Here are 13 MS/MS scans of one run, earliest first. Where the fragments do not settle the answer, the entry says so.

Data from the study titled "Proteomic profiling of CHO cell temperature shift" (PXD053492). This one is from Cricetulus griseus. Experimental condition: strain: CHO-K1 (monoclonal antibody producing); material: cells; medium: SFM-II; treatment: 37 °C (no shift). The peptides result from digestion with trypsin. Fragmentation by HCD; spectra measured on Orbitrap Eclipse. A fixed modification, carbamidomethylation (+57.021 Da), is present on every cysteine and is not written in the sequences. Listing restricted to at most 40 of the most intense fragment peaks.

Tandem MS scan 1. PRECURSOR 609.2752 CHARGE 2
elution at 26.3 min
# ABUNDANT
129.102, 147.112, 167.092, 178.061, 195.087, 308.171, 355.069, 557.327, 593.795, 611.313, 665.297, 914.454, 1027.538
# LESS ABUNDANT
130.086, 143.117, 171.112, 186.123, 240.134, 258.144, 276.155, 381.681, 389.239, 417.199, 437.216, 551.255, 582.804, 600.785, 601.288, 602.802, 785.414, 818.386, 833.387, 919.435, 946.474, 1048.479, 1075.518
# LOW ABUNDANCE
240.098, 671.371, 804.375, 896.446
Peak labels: 147.112 is y1 | 240.098 is b2 | 129.102 is y1-H2O | 130.086 is y1-NH3 | 258.144 is y2-NH3 | 914.454 is y8-CH4SO
ID: [-17.0265]-QQM[+15.9949]EEQVAQK [60%]
Observed mass: 1216.536 Da

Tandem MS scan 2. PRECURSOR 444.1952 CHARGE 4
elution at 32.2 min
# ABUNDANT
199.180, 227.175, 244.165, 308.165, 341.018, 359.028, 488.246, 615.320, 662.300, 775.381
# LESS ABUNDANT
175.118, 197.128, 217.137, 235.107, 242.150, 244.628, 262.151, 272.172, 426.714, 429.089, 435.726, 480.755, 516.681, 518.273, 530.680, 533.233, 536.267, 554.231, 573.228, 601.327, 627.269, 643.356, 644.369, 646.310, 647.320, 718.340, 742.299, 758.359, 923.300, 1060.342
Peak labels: 175.118 is y1 | 262.151 is y2 | 488.246 is y4 | 244.628 is y4++ | 601.327 is y5 | 554.231 is y13+++
ID: IDCDRDTCHLPESR [90%]
PTMs: only the fixed ones
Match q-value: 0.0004
Observed mass: 1772.752 Da

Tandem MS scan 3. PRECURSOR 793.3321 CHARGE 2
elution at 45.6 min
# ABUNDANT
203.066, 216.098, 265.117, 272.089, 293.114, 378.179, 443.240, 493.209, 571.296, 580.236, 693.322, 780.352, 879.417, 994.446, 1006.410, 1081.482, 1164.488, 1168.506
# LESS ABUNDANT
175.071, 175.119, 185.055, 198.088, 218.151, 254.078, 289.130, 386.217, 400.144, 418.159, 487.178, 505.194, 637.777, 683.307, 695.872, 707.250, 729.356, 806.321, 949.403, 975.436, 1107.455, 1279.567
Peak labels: 218.151 is y2 | 378.179 is y3 | 493.209 is y4 | 580.236 is y5 | 693.322 is y6 | 780.352 is y7 | 879.417 is y8 | 994.446 is y9 | 1081.482 is y10 | 1168.506 is y11 | 203.066 is b2 | 418.159 is b4 | 505.194 is b5 | 707.250 is b7 | 806.321 is b8 | 1279.567 is y12-NH3 | 683.307 is y13-H2O++ | 185.055 is b2-H2O | 272.089 is b3-H2O | 400.144 is b4-H2O | 487.178 is b5-H2O | 175.071 is a2 | 198.088 is int. SQ-H2O | 216.098 is int. SQ | 289.130 is int. CK
ID: DSSQSSDVSLSDCKA [99%]
PTMs: only the fixed ones
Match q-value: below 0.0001
Observed mass: 1584.650 Da

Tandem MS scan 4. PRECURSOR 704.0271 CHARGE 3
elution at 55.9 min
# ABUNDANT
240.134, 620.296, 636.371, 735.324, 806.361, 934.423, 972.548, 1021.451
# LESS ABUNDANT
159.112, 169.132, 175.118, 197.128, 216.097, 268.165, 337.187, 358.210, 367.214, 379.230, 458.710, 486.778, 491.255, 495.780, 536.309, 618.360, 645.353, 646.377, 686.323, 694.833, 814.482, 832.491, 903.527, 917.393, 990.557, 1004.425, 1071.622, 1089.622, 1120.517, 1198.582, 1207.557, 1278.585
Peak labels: 175.118 is y1 | 491.255 is y4 | 620.296 is y5 | 735.324 is y6 | 806.361 is y7 | 934.423 is y8 | 1021.451 is y9 | 1120.517 is y10 | 1207.557 is y11 | 1278.585 is y12 | 636.371 is b6 | 367.214 is b7++ | 832.491 is b8 | 903.527 is b9 | 990.557 is b10 | 495.780 is b10++ | 1089.622 is b11 | 917.393 is y8-NH3 | 458.710 is y8-H2O++ | 1004.425 is y9-NH3 | 240.134 is b2-H2O | 337.187 is b3-H2O | 618.360 is b6-H2O | 358.210 is b7-H2O++ | 814.482 is b8-H2O | 972.548 is b10-H2O | 486.778 is b10-H2O++ | 1071.622 is b11-H2O | 536.309 is b11-H2O++ | 169.132 is int. PV-CO | 197.128 is int. PV | 216.097 is int. SQ | 268.165 is int. PVA | 379.230 is int. PAPL
ID: EKPAPLPVASVSQADENTTR [99%]
PTMs: none
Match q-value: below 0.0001
Observed mass: 2109.059 Da

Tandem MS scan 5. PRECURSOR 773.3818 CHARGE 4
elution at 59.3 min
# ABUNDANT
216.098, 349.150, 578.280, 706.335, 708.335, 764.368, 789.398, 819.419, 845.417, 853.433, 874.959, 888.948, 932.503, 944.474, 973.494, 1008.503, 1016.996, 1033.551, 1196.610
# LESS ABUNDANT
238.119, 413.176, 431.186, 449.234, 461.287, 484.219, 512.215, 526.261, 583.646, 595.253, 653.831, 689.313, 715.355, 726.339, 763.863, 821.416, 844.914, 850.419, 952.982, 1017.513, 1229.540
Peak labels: 461.287 is y3 | 845.417 is y7 | 973.494 is y8 | 789.398 is y14++ | 853.433 is y15++ | 888.948 is y16++ | 952.982 is y17++ | 1016.996 is y18++ | 216.098 is b2 | 431.186 is b4 | 844.914 is y15-NH3++ | 944.474 is y17-NH3++ | 1008.503 is y18-NH3++ | 413.176 is b4-H2O | 526.261 is b5-H2O
ID: NTNTINNGTQQQAQSMTATIKPGDDWKK [90%]
PTMs: none
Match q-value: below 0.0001
Observed mass: 3089.498 Da

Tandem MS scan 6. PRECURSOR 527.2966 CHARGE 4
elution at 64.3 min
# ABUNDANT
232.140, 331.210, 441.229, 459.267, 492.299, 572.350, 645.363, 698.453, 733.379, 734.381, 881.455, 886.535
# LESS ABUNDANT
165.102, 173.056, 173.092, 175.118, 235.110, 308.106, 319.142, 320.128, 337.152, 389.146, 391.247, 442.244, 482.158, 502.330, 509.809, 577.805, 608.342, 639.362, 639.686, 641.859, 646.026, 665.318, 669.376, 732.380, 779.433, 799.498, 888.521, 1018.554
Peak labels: 175.118 is y1 | 502.330 is y4 | 888.521 is y8 | 577.805 is y10++ | 641.859 is y11++ | 645.363 is y17+++ | 173.092 is b2
ID: TALGRPLDKHEGSLETLLR [90%]
PTMs: none
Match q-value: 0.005
Observed mass: 2105.157 Da
Probable co-eluting peptide: GDFCIQVGR, charge 2, m/z 526.25; its peaks: 173.056 is b2 | 232.140 is y2 | 331.210 is y3 | 459.267 is y4 | 572.350 is y5 | 732.380 is y6

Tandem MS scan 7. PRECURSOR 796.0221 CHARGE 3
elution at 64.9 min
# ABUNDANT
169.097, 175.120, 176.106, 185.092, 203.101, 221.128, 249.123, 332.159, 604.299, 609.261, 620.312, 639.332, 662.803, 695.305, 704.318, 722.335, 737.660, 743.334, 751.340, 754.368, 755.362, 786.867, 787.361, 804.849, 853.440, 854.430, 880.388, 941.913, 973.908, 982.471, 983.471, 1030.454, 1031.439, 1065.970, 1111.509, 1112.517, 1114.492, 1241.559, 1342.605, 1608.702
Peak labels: 175.120 is y1 | 604.299 is y5 | 751.340 is y6 | 880.388 is y7 | 1608.702 is y15 | 804.849 is y15++ | 973.908 is y19++ | 1030.454 is y20++ | 1065.970 is y21++ | 1114.492 is y22++ | 743.334 is y22+++ | 941.913 is y19-CH4SO++
ID: ASPALGSGHPDGSGDSLEM[+15.9949]NSLDR [90%]
PTMs: oxidation on M19
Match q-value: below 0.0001
Observed mass: 2385.044 Da

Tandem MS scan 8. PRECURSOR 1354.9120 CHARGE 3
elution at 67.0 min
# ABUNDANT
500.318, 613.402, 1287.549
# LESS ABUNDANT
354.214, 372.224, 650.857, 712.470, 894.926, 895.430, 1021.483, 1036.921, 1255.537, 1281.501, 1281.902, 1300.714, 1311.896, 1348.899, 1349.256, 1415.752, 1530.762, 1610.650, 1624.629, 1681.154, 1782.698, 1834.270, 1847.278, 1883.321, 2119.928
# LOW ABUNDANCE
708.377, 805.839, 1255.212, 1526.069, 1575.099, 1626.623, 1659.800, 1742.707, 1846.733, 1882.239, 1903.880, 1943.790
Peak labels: 500.318 is y4 | 613.402 is y5 | 712.470 is y6 | 1300.714 is y12 | 650.857 is y12++ | 1415.752 is y13 | 708.377 is y13++ | 1530.762 is y14 | 1659.800 is y15 | 894.926 is y16++ | 1903.880 is y17 | 2119.928 is y19 | 1255.212 is y33+++ | 1287.549 is y34+++ | 1943.790 is b17 | 1626.623 is b29++ | 1348.899 is parent-H2O+++ | 1349.256 is parent-NH3+++ | 354.214 is int. PQK | 895.430 is y16++ M+1 | 1255.537 is y33+++ M+1
ID: MAPPPKEVEEDSEDEEMSEDEEDDSSGEEVVIPQKK [90%]
PTMs: none
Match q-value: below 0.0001
Observed mass: 4061.714 Da

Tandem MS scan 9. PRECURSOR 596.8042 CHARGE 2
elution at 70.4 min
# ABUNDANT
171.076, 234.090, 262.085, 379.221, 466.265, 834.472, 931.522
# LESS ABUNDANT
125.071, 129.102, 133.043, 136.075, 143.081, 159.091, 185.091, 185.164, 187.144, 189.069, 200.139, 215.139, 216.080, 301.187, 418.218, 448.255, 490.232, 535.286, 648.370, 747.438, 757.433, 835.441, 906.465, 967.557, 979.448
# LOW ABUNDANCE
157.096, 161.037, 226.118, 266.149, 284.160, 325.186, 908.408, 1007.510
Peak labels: 301.187 is y3 | 448.255 is y4 | 535.286 is y5 | 648.370 is y6 | 747.438 is y7 | 834.472 is y8 | 931.522 is y9 | 466.265 is y9++ | 262.085 is b2 | 129.102 is y1-H2O | 284.160 is y3-NH3 | 133.043 is a1 | 234.090 is a2 | 157.096 is int. PS-CO | 185.091 is int. PS
ID: CTPSVISFGPK [99%]
PTMs: only the fixed ones
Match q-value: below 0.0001
Observed mass: 1191.594 Da

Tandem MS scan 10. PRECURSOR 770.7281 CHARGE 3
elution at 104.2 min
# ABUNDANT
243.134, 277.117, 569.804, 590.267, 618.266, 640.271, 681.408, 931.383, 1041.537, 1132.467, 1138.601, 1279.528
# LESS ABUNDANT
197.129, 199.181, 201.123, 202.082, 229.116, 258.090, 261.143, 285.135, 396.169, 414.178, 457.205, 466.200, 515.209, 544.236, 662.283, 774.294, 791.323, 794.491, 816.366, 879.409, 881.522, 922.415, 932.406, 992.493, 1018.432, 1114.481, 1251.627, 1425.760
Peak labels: 681.408 is y6 | 794.491 is y7 | 881.522 is y8 | 1041.537 is y9 | 1138.601 is y10 | 569.804 is y10++ | 1425.760 is y13 | 229.116 is b2 | 1251.627 is b12-H2O | 201.123 is a2 | 457.205 is int. NNDI
ID: LDLSNNDISSLPCSLGNLHLK [90%]
PTMs: only the fixed ones
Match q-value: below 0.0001
Observed mass: 2309.162 Da

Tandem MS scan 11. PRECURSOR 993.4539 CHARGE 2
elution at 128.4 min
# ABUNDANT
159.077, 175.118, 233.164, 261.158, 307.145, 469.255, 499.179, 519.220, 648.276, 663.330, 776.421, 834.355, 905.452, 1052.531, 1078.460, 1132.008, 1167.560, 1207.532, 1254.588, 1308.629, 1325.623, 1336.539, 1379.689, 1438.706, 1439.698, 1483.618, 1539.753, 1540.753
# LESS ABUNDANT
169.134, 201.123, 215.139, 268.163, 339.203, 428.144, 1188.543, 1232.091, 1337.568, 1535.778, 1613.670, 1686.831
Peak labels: 307.145 is y2 | 519.220 is y4 | 648.276 is y5 | 834.355 is y6 | 1078.460 is y8 | 1207.532 is y9 | 1336.539 is y10 | 1483.618 is y11 | 261.158 is b2 | 233.164 is a2
ID: IFLEFEEPFWEPDCK [99%]
PTMs: only the fixed ones
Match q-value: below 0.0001
Observed mass: 1984.893 Da
Probable co-eluting peptide: ASGDGESLDEDSEFTLASDFEIGHFFR, charge 3, m/z 993.43; its peaks: 159.077 is b2 | 175.118 is y1 | 469.255 is y3 | 776.421 is y6 | 1052.531 is y8 | 1167.560 is y9 | 1254.588 is y10 | 1325.623 is y11 | 1438.706 is y12 | 1539.753 is y13 | 1686.831 is y14

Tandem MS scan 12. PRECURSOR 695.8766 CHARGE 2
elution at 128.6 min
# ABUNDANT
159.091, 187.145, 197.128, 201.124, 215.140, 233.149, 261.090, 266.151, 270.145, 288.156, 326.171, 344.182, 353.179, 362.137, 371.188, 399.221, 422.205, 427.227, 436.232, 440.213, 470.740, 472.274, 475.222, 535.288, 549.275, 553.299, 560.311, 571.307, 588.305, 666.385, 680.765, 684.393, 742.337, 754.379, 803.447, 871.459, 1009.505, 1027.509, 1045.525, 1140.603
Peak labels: 233.149 is y2 | 803.447 is y8 | 215.140 is b2 | 344.182 is b3 | 475.222 is b4 | 588.305 is b5 | 871.459 is b8 | 1045.525 is b10 | 197.128 is b2-H2O | 326.171 is b3-H2O | 754.379 is b7-H2O | 1027.509 is b10-H2O | 1140.603 is b11-H2O | 187.145 is a2 | 560.311 is a5 | 201.124 is int. SI | 261.090 is int. EM | 270.145 is int. SSI-H2O | 288.156 is int. SSI | 362.137 is int. TEM | 571.307 is int. PSVSSI
ID: LTEMLPSVSSILT [99%]
PTMs: none
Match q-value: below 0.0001
Observed mass: 1389.739 Da

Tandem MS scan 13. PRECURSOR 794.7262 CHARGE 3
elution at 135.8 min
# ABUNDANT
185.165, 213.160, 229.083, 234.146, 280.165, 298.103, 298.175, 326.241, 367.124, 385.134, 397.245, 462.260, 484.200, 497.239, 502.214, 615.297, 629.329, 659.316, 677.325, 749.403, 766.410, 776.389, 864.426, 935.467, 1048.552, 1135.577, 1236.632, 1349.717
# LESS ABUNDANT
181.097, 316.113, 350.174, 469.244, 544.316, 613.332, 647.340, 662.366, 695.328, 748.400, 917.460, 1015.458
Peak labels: 234.146 is y2 | 462.260 is y4 | 662.366 is y6 | 749.403 is y7 | 864.426 is y8 | 935.467 is y9 | 1048.552 is y10 | 1135.577 is y11 | 1236.632 is y12 | 1349.717 is y13 | 229.083 is b2 | 316.113 is b3 | 502.214 is b5 | 615.297 is b6 | 917.460 is y9-H2O | 298.103 is b3-H2O | 385.134 is b4-H2O | 484.200 is b5-H2O | 1015.458 is b10-H2O | 185.165 is int. VL-CO | 213.160 is int. VL
ID: [+42.0106]-ADSSVLTSTEITSLADSSILDSK [99%]
PTMs: acetylation on the N-terminus
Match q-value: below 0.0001
Observed mass: 2381.157 Da